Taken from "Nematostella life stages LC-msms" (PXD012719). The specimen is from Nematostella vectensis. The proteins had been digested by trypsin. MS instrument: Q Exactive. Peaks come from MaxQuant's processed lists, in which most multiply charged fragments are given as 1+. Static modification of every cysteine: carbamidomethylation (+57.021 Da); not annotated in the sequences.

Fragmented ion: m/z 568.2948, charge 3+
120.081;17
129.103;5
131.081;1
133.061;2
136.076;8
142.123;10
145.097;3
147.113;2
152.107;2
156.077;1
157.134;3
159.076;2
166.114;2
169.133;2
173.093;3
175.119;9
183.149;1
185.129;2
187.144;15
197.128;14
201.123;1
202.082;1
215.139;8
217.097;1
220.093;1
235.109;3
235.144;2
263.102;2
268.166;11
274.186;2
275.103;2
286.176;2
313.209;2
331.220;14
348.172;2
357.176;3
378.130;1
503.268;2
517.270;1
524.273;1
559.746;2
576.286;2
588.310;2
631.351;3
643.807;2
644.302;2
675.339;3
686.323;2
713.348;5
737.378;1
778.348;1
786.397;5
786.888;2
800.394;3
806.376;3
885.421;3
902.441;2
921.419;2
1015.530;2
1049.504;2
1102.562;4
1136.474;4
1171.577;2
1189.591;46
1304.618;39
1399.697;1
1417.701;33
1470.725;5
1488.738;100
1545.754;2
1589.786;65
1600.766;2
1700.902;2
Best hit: ITALDSSLAQAEGDRR
Estimated probability: 99%
PTMs: none | Precursor mass error: -1.2 ppm | Protein: CEP250 coiled coil domain-containing protein (NEMVEDRAFT_v1g165346, A7S1K9) | Residues: 105-120 | Organism: Nematostella vectensis | Residues the ladder does not order: A9-E12, G13-D14
Assignments: 145.097 is int(TA-28); 157.134 is int(AL-28); 166.114 is y2(2+); 173.093 is int(TA); 175.119 is y1; 185.129 is int(AL); 187.144 is a2; 197.128 is b2-18; 201.123 is int(SL); 215.139 is b2; 268.166 is b3-18; 286.176 is b3; 313.209 is y2-18; 331.220 is y2; 503.268 is y4; 643.807 is y12-18(2+); 644.302 is y12-17(2+); 686.323 is y6-17; 786.397 is y15-18(2+); 786.888 is y15-17(2+); 885.421 is y8-17; 902.441 is y8; 1015.530 is y9; 1102.562 is y10; 1171.577 is y11-18; 1189.591 is y11; 1304.618 is y12; 1399.697 is y13-18; 1417.701 is y13; 1470.725 is y14-18; 1488.738 is y14; 1589.786 is y15